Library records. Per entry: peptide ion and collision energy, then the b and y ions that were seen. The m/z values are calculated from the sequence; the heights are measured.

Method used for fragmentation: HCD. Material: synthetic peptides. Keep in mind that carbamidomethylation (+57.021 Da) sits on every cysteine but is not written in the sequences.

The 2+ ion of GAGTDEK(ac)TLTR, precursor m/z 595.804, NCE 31
BEGIN PEAKS
[129.066] 20 = b2
[175.119] 17 = y1
[186.087] 12 = b3
[276.167] 38 = y2
[287.135] 11 = b4
[330.706] 3 = y5++
[389.251] 29 = y3
[395.227] 4 = y6++
[402.162] 4 = b5
[452.740] 8 = y7++
[490.298] 78 = y4
[503.264] 10 = y8++
[531.775] 5 = y9++
[567.293] 4 = y10++
[660.404] 70 = y5
[701.310] 1 = b7
[789.446] 61 = y6
[904.473] 100 = y7
[1005.521] 16 = y8
[1062.543] 38 = y9
END PEAKS

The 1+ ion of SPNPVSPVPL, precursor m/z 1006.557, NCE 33
BEGIN PEAKS
[185.092] 22 = b2
[229.155] 100 = y2
[299.135] 22 = b3
[328.223] 3 = y3
[396.188] 17 = b4
[425.276] 10 = y4
[495.256] 52 = b5
[512.308] 10 = y5
[582.288] 33 = b6
[679.341] 9 = b7
[708.429] 14 = y7
[778.409] 23 = b8
END PEAKS

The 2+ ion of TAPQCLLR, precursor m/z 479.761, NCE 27
BEGIN PEAKS
[173.092] 8 = b2
[175.119] 1 = y1
[393.718] 100 = y6++
[429.237] 2 = y7++
[561.318] 7 = y4
[689.376] 4 = y5
[786.429] 18 = y6
END PEAKS

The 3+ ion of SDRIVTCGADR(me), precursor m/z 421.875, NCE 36
BEGIN PEAKS
[188.103] 3 = y3++
[189.135] 59 = y1
[203.066] 4 = b2
[296.629] 4 = y5++
[304.162] 23 = y2
[336.687] 4 = b6++
[359.167] 73 = b3
[375.199] 19 = y3
[432.220] 100 = y4
[472.251] 50 = b4
[531.280] 2 = y9++
[571.320] 39 = b5
[592.251] 43 = y5
[672.367] 12 = b6
[693.298] 23 = y6
END PEAKS

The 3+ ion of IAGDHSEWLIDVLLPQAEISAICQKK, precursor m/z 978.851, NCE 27
BEGIN PEAKS
[147.113] 4 = y1
[185.128] 1 = b2
[275.208] 1 = y2
[403.266] 2 = y3
[474.271] 2 = y8++
[494.236] 2 = b5
[505.241] 5 = b9++
[561.783] 5 = b10++
[563.297] 7 = y4
[574.311] 2 = y10++
[581.268] 2 = b6
[619.296] 66 = b11++
[638.340] 2 = y11++
[668.830] 52 = b12++
[676.381] 3 = y5
[686.866] 100 = y12++
[710.310] 5 = b7
[725.372] 13 = b13++
[743.408] 18 = y13++
[747.418] 5 = y6
[781.914] 3 = b14++
[799.950] 4 = y14++
[834.450] 15 = y7
[849.485] 3 = y15++
[896.390] 8 = b8
[906.998] 2 = y16++
[929.989] 2 = b17++
[947.534] 11 = y8
[994.510] 2 = b18++
[1009.474] 14 = b9
[1020.082] 3 = y18++
[1076.577] 10 = y9
[1094.568] 1 = b20++
[1122.558] 12 = b10
[1147.614] 14 = y10
[1221.159] 2 = y21++
[1237.585] 20 = b11
[1266.644] 2 = b23++
[1275.673] 4 = y11
[1336.653] 24 = b12
[1372.725] 95 = y12
[1375.713] 4 = y24++
[1449.737] 22 = b13
[1485.809] 8 = y13
[1562.821] 25 = b14
END PEAKS

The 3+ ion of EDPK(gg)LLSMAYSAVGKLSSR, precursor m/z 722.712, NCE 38
BEGIN PEAKS
[175.119] 23 = y1
[245.077] 6 = b2
[262.151] 23 = y2
[324.195] 6 = y6++
[349.183] 14 = y3
[373.730] 12 = y7++
[409.248] 5 = y8++
[452.764] 13 = y9++
[462.267] 27 = y4
[534.296] 5 = y10++
[569.814] 8 = y11++
[590.362] 15 = y5
[635.335] 5 = y12++
[647.383] 100 = y6
[678.851] 15 = y13++
[735.393] 9 = y14++
[746.452] 53 = y7
[791.935] 6 = y15++
[810.436] 4 = b6
[817.489] 36 = y8
[904.521] 72 = y9
[913.004] 4 = y16++
[961.530] 6 = y17++
[1067.584] 46 = y10
[1138.621] 24 = y11
[1269.662] 8 = y12
[1356.694] 14 = y13
[1469.778] 7 = y14
END PEAKS

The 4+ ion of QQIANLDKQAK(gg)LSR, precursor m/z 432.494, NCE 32
BEGIN PEAKS
[175.119] 24 = y1
[188.121] 2 = y3++
[257.124] 18 = b2
[262.151] 54 = y2
[309.190] 2 = y4++
[344.709] 4 = y5++
[370.208] 17 = b3
[375.235] 100 = y3
[391.563] 3 = y9+++
[408.738] 2 = y6++
[441.246] 8 = b4
[456.251] 1 = b8++
[472.785] 28 = y7++
[530.299] 46 = y8++
[555.289] 16 = b5
[555.799] 5 = b10++
[586.841] 30 = y9++
[617.373] 18 = y4
[643.862] 18 = y10++
[668.373] 2 = b6
[679.381] 21 = y11++
[688.410] 44 = y5
[816.469] 36 = y6
[944.564] 3 = y7
[1059.591] 5 = y8
END PEAKS

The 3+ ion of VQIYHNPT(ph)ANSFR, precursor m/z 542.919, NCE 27
BEGIN PEAKS
[175.119] 8 = y1
[228.134] 84 = b2
[322.187] 4 = y2
[341.218] 7 = b3
[378.195] 5 = b6++
[409.219] 8 = y3
[436.687] 17 = y7++
[523.262] 17 = y4
[562.238] 39 = y9++
[594.299] 22 = y5
[641.341] 5 = b5
[643.769] 36 = y10++
[700.311] 100 = y11++
[755.383] 18 = b6
[764.341] 16 = y12++
[872.366] 23 = y7
[986.409] 14 = y8
END PEAKS

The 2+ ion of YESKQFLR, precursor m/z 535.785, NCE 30
BEGIN PEAKS
[175.119] 14 = y1
[288.203] 6 = y2
[293.113] 29 = b2
[346.216] 4 = y5++
[380.145] 4 = b3
[389.732] 42 = y6++
[435.271] 16 = y3
[454.253] 14 = y7++
[563.330] 45 = y4
[636.299] 4 = b5
[691.425] 15 = y5
[778.457] 100 = y6
[783.367] 1 = b6
[896.451] 2 = b7
[907.500] 18 = y7
END PEAKS

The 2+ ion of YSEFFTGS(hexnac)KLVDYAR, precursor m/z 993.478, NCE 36
BEGIN PEAKS
[175.119] 22 = y1
[246.156] 5 = y2
[251.103] 19 = b2
[380.145] 26 = b3
[409.219] 100 = y3
[524.246] 23 = y4
[527.214] 14 = b4
[623.315] 22 = y5
[736.399] 39 = y6
[864.494] 18 = y7
[1211.627] 7 = y9
[1312.674] 6 = y10
[1459.743] 6 = y11
END PEAKS

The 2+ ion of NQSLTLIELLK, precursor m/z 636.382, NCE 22
BEGIN PEAKS
[147.113] 7 = y1
[243.109] 93 = b2
[260.197] 5 = y2
[330.141] 15 = b3
[373.281] 6 = y3
[443.225] 6 = b4
[502.324] 16 = y4
[544.273] 5 = b5
[579.361] 6 = y10++
[615.408] 18 = y5
[657.357] 3 = b6
[728.492] 16 = y6
[770.441] 4 = b7
[829.539] 49 = y7
[899.483] 1 = b8
[942.623] 28 = y8
[1029.655] 100 = y9
[1125.651] 2 = b10
END PEAKS